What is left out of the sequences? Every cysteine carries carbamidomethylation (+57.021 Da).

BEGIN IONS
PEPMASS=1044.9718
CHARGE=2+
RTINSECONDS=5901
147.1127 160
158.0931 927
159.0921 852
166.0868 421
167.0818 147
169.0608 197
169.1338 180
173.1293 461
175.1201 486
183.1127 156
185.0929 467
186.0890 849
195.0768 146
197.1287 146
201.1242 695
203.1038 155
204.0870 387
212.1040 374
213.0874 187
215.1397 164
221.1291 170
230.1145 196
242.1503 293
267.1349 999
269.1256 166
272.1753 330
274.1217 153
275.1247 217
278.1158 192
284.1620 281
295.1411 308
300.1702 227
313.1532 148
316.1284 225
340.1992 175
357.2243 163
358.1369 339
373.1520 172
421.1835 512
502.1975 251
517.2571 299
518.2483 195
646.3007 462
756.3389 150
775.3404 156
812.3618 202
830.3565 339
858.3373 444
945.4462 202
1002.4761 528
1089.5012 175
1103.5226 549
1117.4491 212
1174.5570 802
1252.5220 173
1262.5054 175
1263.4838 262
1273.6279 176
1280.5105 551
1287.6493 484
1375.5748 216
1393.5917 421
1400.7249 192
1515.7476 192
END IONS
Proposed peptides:
1. NAGDFDTHW[Oxidation]GYLQTTVTF - 40%
2. anything else - 60%
Peak annotations: a2 at 158.0931, immonium W at 159.0921, y1 at 166.0868, b2-NH3 at 169.0608, b2 at 186.0890, y2 at 267.1349, b4 at 358.1369, b8 at 858.3373, b10 at 1117.4491, b11-H2O at 1262.5054, b11-NH3 at 1263.4838, b11 at 1280.5105, b12-H2O at 1375.5748, b12 at 1393.5917

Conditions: Organisms in this study: Candidatus Kuenenia stuttgartensis and Candidatus Brocadia sapporoensis. Experimental condition: material: enrichment culture biomass. The protease here was trypsin. Fragment spectra were generated by HCD and measured on Q Exactive.